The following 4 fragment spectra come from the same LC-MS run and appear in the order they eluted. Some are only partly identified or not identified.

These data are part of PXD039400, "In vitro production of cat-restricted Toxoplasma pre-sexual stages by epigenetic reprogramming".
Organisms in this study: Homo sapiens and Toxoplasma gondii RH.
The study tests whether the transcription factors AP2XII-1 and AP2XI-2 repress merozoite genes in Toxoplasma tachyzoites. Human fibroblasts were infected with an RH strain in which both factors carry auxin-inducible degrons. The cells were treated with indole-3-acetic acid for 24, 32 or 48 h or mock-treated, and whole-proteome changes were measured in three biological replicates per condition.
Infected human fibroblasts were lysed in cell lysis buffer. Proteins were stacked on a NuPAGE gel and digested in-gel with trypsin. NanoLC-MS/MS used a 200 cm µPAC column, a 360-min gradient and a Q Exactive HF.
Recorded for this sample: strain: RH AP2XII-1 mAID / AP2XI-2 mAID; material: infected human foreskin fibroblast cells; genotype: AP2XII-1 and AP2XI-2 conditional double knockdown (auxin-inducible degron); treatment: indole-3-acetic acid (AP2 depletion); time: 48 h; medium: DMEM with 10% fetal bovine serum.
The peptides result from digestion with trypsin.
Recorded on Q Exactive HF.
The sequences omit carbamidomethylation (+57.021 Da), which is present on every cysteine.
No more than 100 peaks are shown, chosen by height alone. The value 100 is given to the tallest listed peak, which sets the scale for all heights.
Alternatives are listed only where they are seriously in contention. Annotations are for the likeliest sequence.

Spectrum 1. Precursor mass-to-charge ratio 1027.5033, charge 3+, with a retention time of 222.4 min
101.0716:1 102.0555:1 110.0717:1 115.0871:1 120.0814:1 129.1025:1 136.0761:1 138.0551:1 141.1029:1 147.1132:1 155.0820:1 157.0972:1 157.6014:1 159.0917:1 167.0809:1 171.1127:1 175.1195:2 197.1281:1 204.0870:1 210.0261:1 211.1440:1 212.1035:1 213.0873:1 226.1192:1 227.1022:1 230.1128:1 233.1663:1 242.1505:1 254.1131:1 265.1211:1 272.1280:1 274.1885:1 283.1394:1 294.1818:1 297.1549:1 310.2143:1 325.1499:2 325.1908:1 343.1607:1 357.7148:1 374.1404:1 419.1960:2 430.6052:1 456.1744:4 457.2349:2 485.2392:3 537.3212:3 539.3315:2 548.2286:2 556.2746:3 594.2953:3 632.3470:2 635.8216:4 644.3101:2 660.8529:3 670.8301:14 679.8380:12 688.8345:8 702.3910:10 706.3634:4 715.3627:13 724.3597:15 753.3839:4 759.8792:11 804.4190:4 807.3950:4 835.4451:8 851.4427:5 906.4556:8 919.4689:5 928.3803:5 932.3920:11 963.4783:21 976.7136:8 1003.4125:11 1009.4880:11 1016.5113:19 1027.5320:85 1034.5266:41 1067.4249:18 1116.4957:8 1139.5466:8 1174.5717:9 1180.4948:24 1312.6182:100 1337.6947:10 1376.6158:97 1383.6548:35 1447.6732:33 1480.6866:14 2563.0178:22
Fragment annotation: y1 175.1195 | y3 419.1960 | y4 548.2286 | y8 1067.4249 | y9 1180.4948 | y11 1376.6158 | y12 1447.6732 | b8 835.4451 | b9 963.4783 | b10 1034.5266 | b14++ 688.8345 | b15++ 724.3597 | b16++ 759.8792 | y8-CH4SO 1003.4125 | y9-CH4SO 1116.4957 | y11-CH4SO 1312.6182 | y12-CH4SO 1383.6548 | y14-H2O++ 807.3950 | b2-H2O 213.0873 | b10-H2O 1016.5113 | b13-H2O++ 644.3101 | b14-H2O++ 679.8380 | b15-H2O++ 715.3627 | a1 102.0555 | int. GL 171.1127 | int. PV 197.1281 | int. SAA-H2O 212.1035 | int. SAA 230.1128 | int. LQ 242.1505 | int. QAP 297.1549 | int. PVL 310.2143 | int. APSS 343.1607 | int. PSSAAA 485.2392 | Q immonium 101.0716 | H immonium 110.0717 | W immonium 159.0917
Candidate peptides:
1) ETTPVHGLQAPSSAAAIAPVLAWM(ox)DEEDR with an M+2 precursor (85%)
Stretches of unproven order: E1-L8, P11-A14, P19-V20, A22-D25, E27-D28

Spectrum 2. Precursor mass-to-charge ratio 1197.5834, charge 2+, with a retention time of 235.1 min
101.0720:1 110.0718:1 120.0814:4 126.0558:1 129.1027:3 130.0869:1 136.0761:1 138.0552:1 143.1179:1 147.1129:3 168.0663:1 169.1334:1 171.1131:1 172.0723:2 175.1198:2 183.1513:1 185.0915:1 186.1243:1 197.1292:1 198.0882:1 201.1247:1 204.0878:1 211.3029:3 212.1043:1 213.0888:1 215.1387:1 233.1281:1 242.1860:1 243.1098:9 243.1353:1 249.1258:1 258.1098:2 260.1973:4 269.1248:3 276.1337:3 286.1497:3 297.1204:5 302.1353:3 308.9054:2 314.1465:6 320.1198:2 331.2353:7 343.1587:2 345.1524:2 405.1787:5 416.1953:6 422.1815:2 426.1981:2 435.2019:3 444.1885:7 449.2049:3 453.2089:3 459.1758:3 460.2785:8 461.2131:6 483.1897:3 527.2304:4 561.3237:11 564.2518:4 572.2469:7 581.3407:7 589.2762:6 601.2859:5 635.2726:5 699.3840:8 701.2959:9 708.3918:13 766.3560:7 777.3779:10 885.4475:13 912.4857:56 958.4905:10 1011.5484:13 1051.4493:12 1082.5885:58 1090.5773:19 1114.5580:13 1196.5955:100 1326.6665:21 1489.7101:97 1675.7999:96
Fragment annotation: y1 147.1129 | y2 260.1973 | y3 331.2353 | y4 460.2785 | y5 561.3237 | y6 708.3918 | y8 912.4857 | y9 1011.5484 | y10 1082.5885 | y12 1326.6665 | y13 1489.7101 | b2 172.0723 | b3 243.1098 | b4 314.1465 | b5 461.2131 | b6 589.2762 | y1-H2O 129.1027 | y1-NH3 130.0869 | y2-H2O 242.1860 | b4-NH3 297.1204 | b5-NH3 444.1885 | b6-NH3 572.2469 | b7-NH3 701.2959 | a4 286.1497 | int. AV-CO 143.1179 | int. AV 171.1131 | int. GK 186.1243 | int. FT 249.1258 | int. QE 258.1098 | int. FQ 276.1337 | int. TEA 302.1353 | int. FQE 405.1787 | int. FTEA 449.2049 | Q immonium 101.0720 | F immonium 120.0814 | Y immonium 136.0761
Candidate peptides:
1) GNAAFQEGKYEDAVGFFTEAIK with an M+2 precursor (99%)
Stretches of unproven order: G1-N2, E7-K9, E11-D12, G15-F16

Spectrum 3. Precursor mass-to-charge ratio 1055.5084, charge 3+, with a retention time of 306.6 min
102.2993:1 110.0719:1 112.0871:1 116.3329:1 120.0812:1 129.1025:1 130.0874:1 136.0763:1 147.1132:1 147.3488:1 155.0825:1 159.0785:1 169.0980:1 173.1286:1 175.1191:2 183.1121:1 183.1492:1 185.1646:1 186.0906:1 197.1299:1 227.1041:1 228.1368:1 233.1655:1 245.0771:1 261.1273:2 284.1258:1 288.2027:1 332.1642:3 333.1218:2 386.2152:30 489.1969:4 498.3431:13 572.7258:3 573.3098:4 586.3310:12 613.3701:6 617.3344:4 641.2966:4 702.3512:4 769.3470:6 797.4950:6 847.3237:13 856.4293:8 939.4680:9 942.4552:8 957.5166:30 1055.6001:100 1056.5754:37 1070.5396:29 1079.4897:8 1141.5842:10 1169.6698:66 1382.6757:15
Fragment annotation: y1 175.1191 | y2 288.2027 | y4 498.3431 | y5 613.3701 | y7 797.4950 | y8 957.5166 | y10 1169.6698 | b2 261.1273 | b3 332.1642 | b5 573.3098 | b6 702.3512 | b2-CH4SO 197.1299 | int. EP 227.1041 | int. DE 245.0771 | int. PEFD 489.1969 | R-NH3 immonium 112.0871 | F immonium 120.0812
Candidate peptides:
1) M(ox)LAIQEEEPEFDENDSVIVCALDLPLR with an M+3 precursor (60%)
2) M(ox)LAIQEEEPEFDEN(deam)DSVIVCALDLPLR with an M+2 precursor (30%)

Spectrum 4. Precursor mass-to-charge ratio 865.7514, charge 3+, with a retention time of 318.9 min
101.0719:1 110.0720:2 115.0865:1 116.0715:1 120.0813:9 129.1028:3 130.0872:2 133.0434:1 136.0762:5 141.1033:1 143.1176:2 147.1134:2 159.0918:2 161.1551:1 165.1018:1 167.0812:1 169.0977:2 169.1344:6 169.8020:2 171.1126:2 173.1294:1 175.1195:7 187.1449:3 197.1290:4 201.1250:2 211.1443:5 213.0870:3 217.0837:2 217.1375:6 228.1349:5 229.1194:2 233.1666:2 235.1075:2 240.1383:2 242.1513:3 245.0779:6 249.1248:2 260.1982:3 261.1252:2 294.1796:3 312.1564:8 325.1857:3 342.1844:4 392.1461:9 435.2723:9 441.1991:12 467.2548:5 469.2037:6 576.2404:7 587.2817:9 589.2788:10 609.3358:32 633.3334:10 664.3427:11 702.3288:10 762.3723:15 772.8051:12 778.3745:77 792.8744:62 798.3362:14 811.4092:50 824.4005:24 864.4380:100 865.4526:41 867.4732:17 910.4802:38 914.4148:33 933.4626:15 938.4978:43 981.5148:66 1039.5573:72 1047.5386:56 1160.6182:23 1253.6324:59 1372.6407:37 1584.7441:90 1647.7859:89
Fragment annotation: y1 175.1195 | y3 435.2723 | y5 664.3427 | y6 811.4092 | y7 910.4802 | y8 981.5148 | y15 1584.7441 | y15++ 792.8744 | int. VPN(deam) 312.1564 | Q immonium 101.0719 | F immonium 120.0813 | C(cam) immonium 133.0434 | Y immonium 136.0762
Candidate peptides:
1) FCQTFNLVPN(deam)GGGGYAVFNDIFR with an M+1 precursor (90%)
Stretches of unproven order: F1-V8, P9-Y15, N19-D20, I21-F22